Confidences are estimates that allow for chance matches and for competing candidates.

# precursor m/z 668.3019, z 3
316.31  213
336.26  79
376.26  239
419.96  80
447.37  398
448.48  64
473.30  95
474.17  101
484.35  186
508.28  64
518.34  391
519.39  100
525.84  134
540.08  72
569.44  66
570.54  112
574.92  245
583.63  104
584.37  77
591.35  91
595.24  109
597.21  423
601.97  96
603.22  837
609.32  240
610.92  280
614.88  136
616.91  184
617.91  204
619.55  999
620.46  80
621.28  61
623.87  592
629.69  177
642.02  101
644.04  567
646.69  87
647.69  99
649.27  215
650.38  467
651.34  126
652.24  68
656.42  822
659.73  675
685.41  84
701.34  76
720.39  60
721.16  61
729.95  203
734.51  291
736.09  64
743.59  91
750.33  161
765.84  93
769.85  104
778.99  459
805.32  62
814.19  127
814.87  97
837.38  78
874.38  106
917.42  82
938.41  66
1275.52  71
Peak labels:
b11^2	778.99
y2	447.37
y3	518.34
b7-18^2	574.92
y1	376.26
y4	649.27
y9^2	617.91
b11-98^2	729.95
b6-98^2	484.35
y5	750.33
b12^2	814.19
b11-18^2	769.85
b7^2	583.63
y3 isotope	519.39
b2	473.30
b10^2	743.59
b4-98^2	336.26
y6	837.38
y7	938.41
y2 isotope	448.48
b12-18^2	805.32
Possible sequences:
* [+229.1629]-SRS[+79.9663]ES[+79.9663]ETSTMAAK[+229.1629] - 0.85
* [+229.1629]-S[+79.9663]RSES[+79.9663]ETSTMAAK[+229.1629] - 0.10
These differ only in where the modification sits.
Mods: a TMT 6/10/11-plex tag on the N-terminus, phosphorylation on S3, phosphorylation on S5 and a TMT 6/10/11-plex tag on K13
Matched intensity: 28%
Cleavages seen: 9 of 12
Protein match: Protein ARK2N (ARK2N, Q96B23)
Stretches of unproven order: S1-R2, S3-E4, S5-E6

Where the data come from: Taxonomy: Homo sapiens. Sample conditions: strain: HEK293T; material: cells; extract: phosphopeptide enrichment (Fe-NTA); fraction: 3. Peptides were produced with trypsin as the protease. Recorded with CID fragmentation (instrument: Orbitrap Fusion Lumos). Fragments were measured at unit resolution, so match them within 0.5 m/z.